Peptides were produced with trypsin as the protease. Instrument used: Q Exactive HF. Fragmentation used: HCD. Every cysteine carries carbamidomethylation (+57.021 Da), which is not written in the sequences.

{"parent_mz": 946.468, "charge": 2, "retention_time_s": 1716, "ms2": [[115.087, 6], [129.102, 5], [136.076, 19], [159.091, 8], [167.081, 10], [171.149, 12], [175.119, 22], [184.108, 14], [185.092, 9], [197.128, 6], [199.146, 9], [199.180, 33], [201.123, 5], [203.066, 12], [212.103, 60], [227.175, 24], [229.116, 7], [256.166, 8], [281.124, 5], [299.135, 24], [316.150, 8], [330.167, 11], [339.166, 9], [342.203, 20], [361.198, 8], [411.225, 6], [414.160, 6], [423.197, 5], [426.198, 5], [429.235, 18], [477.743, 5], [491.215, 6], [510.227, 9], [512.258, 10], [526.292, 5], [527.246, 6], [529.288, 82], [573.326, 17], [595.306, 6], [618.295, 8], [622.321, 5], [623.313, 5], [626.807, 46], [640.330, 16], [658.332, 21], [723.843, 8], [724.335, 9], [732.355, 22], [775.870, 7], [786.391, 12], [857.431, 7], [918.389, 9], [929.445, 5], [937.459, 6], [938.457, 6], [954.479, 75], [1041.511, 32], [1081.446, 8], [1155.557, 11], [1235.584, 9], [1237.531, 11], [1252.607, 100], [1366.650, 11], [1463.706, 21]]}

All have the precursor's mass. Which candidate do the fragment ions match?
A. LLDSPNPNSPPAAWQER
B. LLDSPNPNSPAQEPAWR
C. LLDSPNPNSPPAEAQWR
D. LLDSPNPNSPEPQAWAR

LLDSPNPNSPAQEPAWR, listed as B.

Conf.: 99%
Labelled peaks: y11 at 1252.607; y4 at 529.288; y8 at 954.479; internal PN at 212.103; y11^2 at 626.807; a2 at 199.180; y9 at 1041.511; internal SPN at 299.135; b2 at 227.175; y13^2 at 732.355; y1 at 175.119; y5 at 658.332; y13 at 1463.706; b3 at 342.203; b4 at 429.235; b6 at 640.330; internal PN-CO at 184.108; internal DS at 203.066; y6 at 786.391; y12 at 1366.650; y10 at 1155.557; internal SP-H2O at 167.081; y4-NH3 at 512.258; y11-NH3 at 1235.584; internal PNPNS at 510.227; internal SP at 185.092; W immonium at 159.091; y11-NH3^2 at 618.295; y13-NH3^2 at 723.843; internal LDS at 316.150; y2 at 361.198; y7 at 857.431; y14^2 at 775.870; internal LD at 229.116; internal DSPN at 414.160; b9 at 938.457; p-H2O^2 at 937.459; b4-H2O at 411.225; internal SPN-H2O at 281.124; internal PNPN at 423.197; internal PAQE at 426.198; b5 at 526.292; y8^2 at 477.743; internal LD-CO at 201.123; b6-H2O at 622.321